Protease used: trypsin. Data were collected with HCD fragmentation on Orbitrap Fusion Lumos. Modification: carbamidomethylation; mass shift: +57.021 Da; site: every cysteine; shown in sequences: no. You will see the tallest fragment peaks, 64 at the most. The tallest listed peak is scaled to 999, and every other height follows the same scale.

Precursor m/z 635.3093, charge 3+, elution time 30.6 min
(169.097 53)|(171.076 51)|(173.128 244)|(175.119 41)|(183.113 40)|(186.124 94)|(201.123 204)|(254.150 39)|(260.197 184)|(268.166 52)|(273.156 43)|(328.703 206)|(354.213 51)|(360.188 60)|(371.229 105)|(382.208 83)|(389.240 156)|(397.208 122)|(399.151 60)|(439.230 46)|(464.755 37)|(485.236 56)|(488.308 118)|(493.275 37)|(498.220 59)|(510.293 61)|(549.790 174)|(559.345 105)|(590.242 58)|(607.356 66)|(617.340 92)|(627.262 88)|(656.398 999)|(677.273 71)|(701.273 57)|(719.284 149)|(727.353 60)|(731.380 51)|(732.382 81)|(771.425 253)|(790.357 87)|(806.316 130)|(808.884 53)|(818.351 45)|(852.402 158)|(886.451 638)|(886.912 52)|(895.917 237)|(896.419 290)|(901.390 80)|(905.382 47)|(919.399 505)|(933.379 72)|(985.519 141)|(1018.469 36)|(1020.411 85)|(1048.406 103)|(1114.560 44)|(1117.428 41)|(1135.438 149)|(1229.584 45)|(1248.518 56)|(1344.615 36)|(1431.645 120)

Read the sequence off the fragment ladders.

The precursor ion (m/z 635.3093, charge 3+) has a neutral mass of 1902.906 Da.

y series read C-terminus first; origin at water plus a proton (19.018):
y2 260.197: +241.179 = a mass that would fit K + L/I
y3 389.240: +129.043 = E
y4 488.308: +99.068 = V
y5 559.345: +71.037 = A
y6 656.398: +97.053 = P
y7 771.425: +115.027 = D
y8 886.451: +115.026 = D
y9 985.519: +99.068 = V
y10 1114.560: +129.041 = E
y11 1229.584: +115.024 = D
y12 1344.615: +115.031 = D
y13 1431.645: +87.030 = S
Step from the last y ion to MH+: 472.27 = an unassigned stretch

b ladder, starting at 1.007 for a proton, read from the N-terminus:
b2 201.123: +200.116 = a mass that would fit L/I + S, or T + V
b? 790.357: +589.234 = an unassigned stretch
b? 919.399: +129.042 = E
b? 1018.469: +99.070 = V
b? 1248.518: +230.049 = a mass that would fit D + D

Between the cleavages of b 201.123 and y 1431.645, by the precursor mass: 272.15 = an unassigned stretch

These steps get as far as [200.116 Da][272.15 Da]SDDEVDDPAVE[241.179 Da], leaving the gaps open.

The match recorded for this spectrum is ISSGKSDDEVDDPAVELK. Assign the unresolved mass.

IS weighs 200.116, for the gap of 200.116.
SGK weighs 272.148, for the gap of 272.15.
LK weighs 241.179, for the gap of 241.179.
The peptide's calculated mass is 1902.906 Da.

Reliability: 0.99
Fragment assignments: {"169.10": "internal-PA", "173.13": "a2", "183.11": "b2-H2O", "186.12": "internal-GK", "201.12": "b2", "260.20": "y2", "268.17": "internal-PAV", "273.16": "internal-SGK", "328.70": "y6++", "360.19": "internal-SSGK", "371.23": "y3-H2O", "389.24": "y3", "397.21": "internal-PAVE", "399.15": "internal-DDPA", "488.31": "y4", "510.29": "internal-PAVEL", "559.35": "y5", "656.40": "y6", "771.43": "y7", "790.36": "b8", "808.88": "y15++", "852.40": "y16++", "886.45": "y8", "886.91": "y17-H2O++", "895.92": "y17++", "896.42": "y17++ M+1", "901.39": "b9-H2O", "919.40": "b9", "985.52": "y9", "1018.47": "b10", "1114.56": "y10", "1229.58": "y11", "1248.52": "b12", "1344.62": "y12", "1431.65": "y13"}